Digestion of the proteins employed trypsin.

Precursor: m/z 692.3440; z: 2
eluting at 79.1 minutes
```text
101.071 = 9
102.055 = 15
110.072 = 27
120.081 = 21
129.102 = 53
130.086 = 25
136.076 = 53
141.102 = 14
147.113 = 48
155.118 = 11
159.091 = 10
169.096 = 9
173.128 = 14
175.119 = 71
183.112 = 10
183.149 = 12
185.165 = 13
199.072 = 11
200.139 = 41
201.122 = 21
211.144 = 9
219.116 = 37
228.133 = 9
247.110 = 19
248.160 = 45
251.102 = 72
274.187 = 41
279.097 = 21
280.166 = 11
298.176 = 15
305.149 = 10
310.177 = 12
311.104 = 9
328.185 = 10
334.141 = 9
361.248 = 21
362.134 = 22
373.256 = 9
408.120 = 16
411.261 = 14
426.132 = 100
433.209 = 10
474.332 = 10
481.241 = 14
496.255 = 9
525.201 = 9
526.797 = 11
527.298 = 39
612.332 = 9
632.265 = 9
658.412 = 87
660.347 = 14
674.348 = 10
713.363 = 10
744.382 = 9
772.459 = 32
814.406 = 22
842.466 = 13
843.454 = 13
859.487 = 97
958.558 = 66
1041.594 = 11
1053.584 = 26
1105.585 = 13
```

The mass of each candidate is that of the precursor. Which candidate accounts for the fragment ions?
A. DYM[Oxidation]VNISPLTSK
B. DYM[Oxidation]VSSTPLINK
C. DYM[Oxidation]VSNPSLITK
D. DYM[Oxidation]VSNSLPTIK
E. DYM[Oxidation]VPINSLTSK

Answer: C (DYM[Oxidation]VSNPSLITK).

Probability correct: 99%
Annotation:
  129.102 y1-H2O
  130.086 y1-NH3
  136.076 Y immonium
  147.113 y1
  173.128 internal SL-CO
  183.112 internal SL-H2O
  201.122 internal SL
  219.116 internal M[Oxidation]V-CO
  247.110 internal M[Oxidation]V
  248.160 y2
  251.102 a2
  279.097 b2
  280.166 internal PSL-H2O
  298.176 internal PSL
  311.104 internal YM[Oxidation]
  334.141 internal M[Oxidation]VS
  361.248 y3
  362.134 b3-CH4SO
  408.120 b3-H2O
  411.261 internal PSLI
  426.132 b3
  474.332 y4
  525.201 b4
  658.412 y6
  660.347 precursor-CH4SO²⁺
  772.459 y7
  842.466 y8-NH3
  859.487 y8
  958.558 y9
  1041.594 y10-CH4SO
  1105.585 y10